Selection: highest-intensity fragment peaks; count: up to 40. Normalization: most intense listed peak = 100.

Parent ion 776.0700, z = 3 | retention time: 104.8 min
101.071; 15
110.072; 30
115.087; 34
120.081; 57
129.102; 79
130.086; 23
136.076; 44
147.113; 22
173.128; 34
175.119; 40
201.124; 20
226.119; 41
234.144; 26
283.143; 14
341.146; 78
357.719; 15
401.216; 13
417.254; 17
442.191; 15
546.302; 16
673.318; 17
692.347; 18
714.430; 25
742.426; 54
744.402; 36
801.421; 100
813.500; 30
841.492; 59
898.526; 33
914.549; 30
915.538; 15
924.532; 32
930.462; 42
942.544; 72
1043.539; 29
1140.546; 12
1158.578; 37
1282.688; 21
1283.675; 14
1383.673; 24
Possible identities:
* FLREPVVTPQDLEGPGRAESK with an M+1 precursor - 85%
* none of these - 15%
Calculated mass: 2324.2125 Da | Intensity explained: 81% | Protein: Microtubule-associated protein 1S (MAP1S, Q66K74) | Residues: 453-473 | Stretches of unproven order: F1-R3, P5-V6, P9-Q10, P15-E19
Assignments:
101.071; 15 Imm-Q
110.072; 30 ?
115.087; 34 ?
120.081; 57 Imm-F
129.102; 79 y1-H2O
130.086; 23 y1-NH3
136.076; 44 ?
147.113; 22 y1
173.128; 34 internal-VT-CO
175.119; 40 ?
201.124; 20 internal-VT
226.119; 41 internal-PQ
234.144; 26 y2
283.143; 14 ?
341.146; 78 internal-PQD
357.719; 15 ?
401.216; 13 y8(2+)
417.254; 17 b3
442.191; 15 internal-TPQD
546.302; 16 b4
673.318; 17 ?
692.347; 18 y13(2+)
714.430; 25 a6
742.426; 54 b6
744.402; 36 y7
801.421; 100 y8
813.500; 30 a7
841.492; 59 b7
898.526; 33 ?
914.549; 30 a8
915.538; 15 ?
924.532; 32 b8-H2O
930.462; 42 y9
942.544; 72 b8
1043.539; 29 y10
1140.546; 12 y11-H2O
1158.578; 37 y11
1282.688; 21 b11
1283.675; 14 ?
1383.673; 24 y13

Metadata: The sample comes from Homo sapiens. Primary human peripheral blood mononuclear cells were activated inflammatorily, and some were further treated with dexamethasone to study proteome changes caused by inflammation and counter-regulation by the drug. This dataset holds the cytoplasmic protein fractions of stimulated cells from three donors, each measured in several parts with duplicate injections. The sample: material: peripheral blood mononuclear cells; treatment: inflammatory stimulation; extract: cytoplasmic protein fraction; method: Q Exactive, shotgun LC-MS/MS. The peptides come from proteins digested with trypsin. Fragmentation method: HCD.